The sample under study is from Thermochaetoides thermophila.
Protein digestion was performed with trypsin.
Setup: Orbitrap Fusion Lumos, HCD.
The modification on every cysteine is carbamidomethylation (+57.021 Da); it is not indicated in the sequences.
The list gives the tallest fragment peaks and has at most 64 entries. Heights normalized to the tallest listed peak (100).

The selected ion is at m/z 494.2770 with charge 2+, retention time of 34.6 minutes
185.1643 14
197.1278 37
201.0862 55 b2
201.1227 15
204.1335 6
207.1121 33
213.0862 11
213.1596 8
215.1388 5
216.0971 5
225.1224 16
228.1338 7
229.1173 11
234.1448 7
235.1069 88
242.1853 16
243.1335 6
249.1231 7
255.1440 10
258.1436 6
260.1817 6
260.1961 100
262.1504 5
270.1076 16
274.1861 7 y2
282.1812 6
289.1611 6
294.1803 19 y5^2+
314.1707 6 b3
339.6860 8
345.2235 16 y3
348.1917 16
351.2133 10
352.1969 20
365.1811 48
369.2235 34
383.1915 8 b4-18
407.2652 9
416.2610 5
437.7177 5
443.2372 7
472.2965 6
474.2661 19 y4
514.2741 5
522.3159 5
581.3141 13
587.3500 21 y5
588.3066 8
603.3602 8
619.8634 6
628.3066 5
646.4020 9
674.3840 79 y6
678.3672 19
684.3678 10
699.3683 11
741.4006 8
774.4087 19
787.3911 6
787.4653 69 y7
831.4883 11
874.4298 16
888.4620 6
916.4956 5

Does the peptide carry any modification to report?
Nope.

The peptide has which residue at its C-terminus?
Arginine, i.e. R.

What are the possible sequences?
{"AELSLEAVR": "99%"}

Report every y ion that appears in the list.
y2, y3, y4, y5, y6 and y7.

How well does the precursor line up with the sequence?
Calculation gives m/z 494.2771, hence an error of -0.2 ppm.